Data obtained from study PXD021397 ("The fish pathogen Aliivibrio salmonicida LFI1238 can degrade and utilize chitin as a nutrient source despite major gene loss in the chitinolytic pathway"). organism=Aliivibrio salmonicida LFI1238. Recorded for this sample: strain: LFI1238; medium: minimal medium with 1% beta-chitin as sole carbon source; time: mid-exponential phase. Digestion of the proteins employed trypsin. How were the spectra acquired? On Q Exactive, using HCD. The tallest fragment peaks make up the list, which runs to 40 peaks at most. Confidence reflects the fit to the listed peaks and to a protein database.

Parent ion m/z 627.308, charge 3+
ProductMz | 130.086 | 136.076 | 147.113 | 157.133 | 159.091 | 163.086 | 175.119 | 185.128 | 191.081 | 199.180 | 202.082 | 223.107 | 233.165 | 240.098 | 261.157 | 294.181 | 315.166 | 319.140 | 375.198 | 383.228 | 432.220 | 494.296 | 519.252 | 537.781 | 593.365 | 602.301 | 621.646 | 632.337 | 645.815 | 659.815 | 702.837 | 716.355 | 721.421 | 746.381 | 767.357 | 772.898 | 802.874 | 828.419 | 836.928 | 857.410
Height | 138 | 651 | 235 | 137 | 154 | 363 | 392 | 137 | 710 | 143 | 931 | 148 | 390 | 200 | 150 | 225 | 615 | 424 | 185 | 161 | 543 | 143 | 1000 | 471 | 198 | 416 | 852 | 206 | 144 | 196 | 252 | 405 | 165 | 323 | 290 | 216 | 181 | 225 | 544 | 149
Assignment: SNLIEQASYQNLSGGGGGK [firm, 99%]
Modifications: none
Formula: C78H126N24O30
Calculated mass: 1878.9072 Da
Matched intensity: 38%
Bonds covered: 9 of 18
Source protein: Exported protein (VSAL_I2192, B6EIK7)
Organism: Aliivibrio salmonicida
Observed mass: 1878.902 Da
Order taken from the database: S1-N2, I4-Q10
Peak labels: 130.09 y1-NH3, 136.08 immonium Y, 147.11 y1, 202.08 b2, 261.16 y3, 315.17 b3, 375.20 y5, 432.22 y6, 519.25 y7, 632.34 y8, 746.38 y9, 857.41 y10-NH3